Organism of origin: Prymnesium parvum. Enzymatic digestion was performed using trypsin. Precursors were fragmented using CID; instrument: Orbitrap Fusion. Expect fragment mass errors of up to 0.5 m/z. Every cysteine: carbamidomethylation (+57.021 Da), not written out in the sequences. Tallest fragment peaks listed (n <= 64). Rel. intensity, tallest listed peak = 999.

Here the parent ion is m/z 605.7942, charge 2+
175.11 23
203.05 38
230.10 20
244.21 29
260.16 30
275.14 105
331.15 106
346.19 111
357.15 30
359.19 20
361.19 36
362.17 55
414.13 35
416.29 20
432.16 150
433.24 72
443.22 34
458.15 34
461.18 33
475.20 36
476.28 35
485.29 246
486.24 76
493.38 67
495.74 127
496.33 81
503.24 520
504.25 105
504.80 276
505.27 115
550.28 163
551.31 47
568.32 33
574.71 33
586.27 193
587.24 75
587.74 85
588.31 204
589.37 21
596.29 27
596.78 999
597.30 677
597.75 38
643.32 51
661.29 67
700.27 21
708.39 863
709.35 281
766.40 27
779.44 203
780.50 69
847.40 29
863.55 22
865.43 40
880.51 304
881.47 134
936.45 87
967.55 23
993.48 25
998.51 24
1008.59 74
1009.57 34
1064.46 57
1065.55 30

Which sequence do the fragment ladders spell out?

The precursor at m/z 605.7942 with charge 2+ has a neutral mass of 1209.574 Da.

Starting from water plus a proton (19.018), the y series reads from the C-terminus:
y(n) 275.14: +256.12 = maybe K/Q + K/Q
y(n) 346.19: +71.05 = A
y(n) 493.38: +147.19 = F
y(n) 550.28: +56.90 = G
y(n) 708.39: +158.11 = a gap that fits A + S, or G + T (order open)
y(n) 779.44: +71.05 = A
y(n) 880.51: +101.07 = T
y(n) 1008.59: +128.08 = K/Q
Between the last y ion and the whole peptide (MH+): 201.99 = a gap that fits A + M, or D + S, or T + T (order open)

b series from the N-terminal end, starting value H+ (1.007):
b2 203.05: +202.04 = a gap that fits A + M, or D + S, or T + T (order open)
b3 331.15: +128.10 = K/Q
b4 432.16: +101.01 = T
b5 503.24: +71.08 = A
b7 661.29: +158.05 = a gap that fits A + S, or G + T (order open)
b9 865.43: +204.14 = a gap that fits F + G, or G + M(+15.99) (order open)
b10 936.45: +71.02 = A
b11 993.48: +57.03 = G
b12 1064.46: +70.98 = A
Interval from the last b ion to the full peptide (MH+ less H2O): 128.11 = K/Q

Putting the steps together: [202.04 Da](K/Q)TA[158.05 Da]GFAGA(K/Q). This is not a full sequence.

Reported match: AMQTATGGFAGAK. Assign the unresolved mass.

Gap 202.04 -> AM (202.078)
Gap 158.05 -> TG (158.069)
The whole peptide comes to 1209.581 Da, against 1209.574 measured.

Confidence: 99%
Assigned peaks: a(2) 175.11, b(2) 203.05, y(3) 275.14, b(3) 331.15, y(4) 346.19, b(4)-H2O 414.13, b(4) 432.16, b(5)-H2O 485.29, y(5) 493.38, y(11)-H2O^2 495.74, b(5) 503.24, b(5) isotope 504.25, y(11)^2 504.80, y(6) 550.28, y(6) isotope 551.31, b(6)-H2O 586.27, precursor-H2O^2 596.78, b(7)-H2O 643.32, b(7) 661.29, b(8)-H2O 700.27, y(8) 708.39, y(8) isotope 709.35, y(9) 779.44, y(9) isotope 780.50, b(9)-H2O 847.40, b(9) 865.43, y(10) 880.51, y(10) isotope 881.47, b(10) 936.45, b(11) 993.48, y(11) 1008.59, y(11) isotope 1009.57, b(12) 1064.46, b(12) isotope 1065.55